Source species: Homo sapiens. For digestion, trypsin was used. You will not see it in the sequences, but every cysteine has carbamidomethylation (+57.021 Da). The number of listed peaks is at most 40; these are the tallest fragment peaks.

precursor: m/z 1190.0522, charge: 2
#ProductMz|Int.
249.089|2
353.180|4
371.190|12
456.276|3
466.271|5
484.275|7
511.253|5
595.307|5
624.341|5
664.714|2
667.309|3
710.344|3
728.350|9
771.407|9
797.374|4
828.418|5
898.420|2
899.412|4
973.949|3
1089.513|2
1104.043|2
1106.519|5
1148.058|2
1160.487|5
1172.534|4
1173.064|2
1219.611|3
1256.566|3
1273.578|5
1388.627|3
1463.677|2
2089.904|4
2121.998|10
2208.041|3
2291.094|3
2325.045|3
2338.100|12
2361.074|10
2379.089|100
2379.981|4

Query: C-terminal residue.
Lysine, K.

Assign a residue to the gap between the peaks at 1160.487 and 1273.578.
Difference 113.091, in line with leucine or isoleucine (L/I) (residue mass 113.084).

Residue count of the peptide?
Residue count: 20.

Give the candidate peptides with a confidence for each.
* EQLLEDSTEDLDYGFLSNYK - 0.99

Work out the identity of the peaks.
2379.089 -> p; 371.190 -> b3; 2121.998 -> y18; 771.407 -> y6; 728.350 -> b6; 484.275 -> b4; 1106.519 -> y9; 511.253 -> y4; 624.341 -> y5; 466.271 -> b4-H2O; 595.307 -> b5-H2O; 1273.578 -> b11; 1160.487 -> b10; 828.418 -> y7; 899.412 -> b8-NH3; 797.374 -> b7-H2O; 353.180 -> b3-H2O; 1219.611 -> y10; 710.344 -> b6-H2O; 1388.627 -> b12; 1256.566 -> b11-NH3; 1463.677 -> y12; 898.420 -> b8-H2O

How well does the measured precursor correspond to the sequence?
Theory gives m/z 1190.0474; the error is then +4.1 ppm.